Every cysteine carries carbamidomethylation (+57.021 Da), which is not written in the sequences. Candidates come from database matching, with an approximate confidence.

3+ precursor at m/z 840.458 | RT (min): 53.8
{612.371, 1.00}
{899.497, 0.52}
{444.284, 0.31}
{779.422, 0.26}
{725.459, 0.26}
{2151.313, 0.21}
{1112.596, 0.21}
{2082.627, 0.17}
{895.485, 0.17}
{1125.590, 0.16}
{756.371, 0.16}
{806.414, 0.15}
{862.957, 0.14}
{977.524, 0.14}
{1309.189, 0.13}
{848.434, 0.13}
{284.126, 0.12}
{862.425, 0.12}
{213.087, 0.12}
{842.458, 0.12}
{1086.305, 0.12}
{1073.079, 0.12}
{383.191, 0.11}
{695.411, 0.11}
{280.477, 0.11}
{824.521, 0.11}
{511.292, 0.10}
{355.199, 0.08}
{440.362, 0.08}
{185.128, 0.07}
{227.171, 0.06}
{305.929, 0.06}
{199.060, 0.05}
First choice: ALPDAVKIAEAKDEDEVIPAPTVK (90%)
Identified fragments:
  612.371 y6
  444.284 y4
  725.459 y7
  848.434 b16++
  284.126 internal PDA
  383.191 internal PDAV
  695.411 b7
  824.521 y8
  511.292 internal PDAVK
  185.128 b2

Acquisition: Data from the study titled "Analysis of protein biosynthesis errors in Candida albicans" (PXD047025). Source organism: Candida albicans. Experimental condition: strain: T0; genotype: wild type; material: cells; medium: YPD; time: exponential phase (OD 1.0-1.5). The protease here was trypsin. Acquisition was done on Q Exactive.